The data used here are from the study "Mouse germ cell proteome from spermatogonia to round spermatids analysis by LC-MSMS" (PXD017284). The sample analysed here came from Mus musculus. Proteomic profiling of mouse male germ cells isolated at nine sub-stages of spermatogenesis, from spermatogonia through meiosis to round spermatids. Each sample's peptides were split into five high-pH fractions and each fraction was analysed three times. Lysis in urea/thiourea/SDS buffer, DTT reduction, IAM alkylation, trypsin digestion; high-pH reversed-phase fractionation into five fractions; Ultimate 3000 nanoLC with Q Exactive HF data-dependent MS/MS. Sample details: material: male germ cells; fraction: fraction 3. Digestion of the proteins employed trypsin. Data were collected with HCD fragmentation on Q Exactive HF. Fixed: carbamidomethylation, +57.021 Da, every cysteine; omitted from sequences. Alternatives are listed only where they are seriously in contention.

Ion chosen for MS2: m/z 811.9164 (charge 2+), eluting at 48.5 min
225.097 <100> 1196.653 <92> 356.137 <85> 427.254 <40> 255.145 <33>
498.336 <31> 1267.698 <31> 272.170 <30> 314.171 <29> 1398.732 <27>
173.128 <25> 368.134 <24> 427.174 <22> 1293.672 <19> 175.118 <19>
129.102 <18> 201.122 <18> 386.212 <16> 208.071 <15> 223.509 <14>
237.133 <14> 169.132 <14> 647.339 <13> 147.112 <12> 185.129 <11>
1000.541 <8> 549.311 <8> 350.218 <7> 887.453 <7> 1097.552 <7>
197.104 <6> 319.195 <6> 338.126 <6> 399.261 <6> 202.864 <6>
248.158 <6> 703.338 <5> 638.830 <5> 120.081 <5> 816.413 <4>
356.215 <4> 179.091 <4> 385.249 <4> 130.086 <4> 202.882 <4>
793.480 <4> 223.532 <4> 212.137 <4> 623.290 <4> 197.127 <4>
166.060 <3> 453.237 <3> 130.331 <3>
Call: SHMAPVLALSTEPNR
Posterior probability: 0.98
Mods: none | Formula: C69H115N21O22S | Error: -3.9 ppm | Intensity explained: 57% | Bond coverage: 9 of 14 | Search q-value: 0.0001 | Protein match: WD repeat-containing protein 90 (Wdr90, Q6ZPG2) | Order not shown by the fragments: S1-H2, P5-V6, S10-E12, P13-N14
Interpreted peaks:
mz,ion
175.118,y1
386.212,y3
703.338,y6
816.413,y7
887.453,y8
1000.541,y9
1196.653,y11
1267.698,y12
1398.732,y13
225.097,b2
356.137,b3
427.174,b4
623.290,b6
338.126,b3-H2O
197.104,a2
169.132,int(PV-CO)
173.128,int(LS-CO)
185.129,int(LA)
197.127,int(PV)
201.122,int(LS)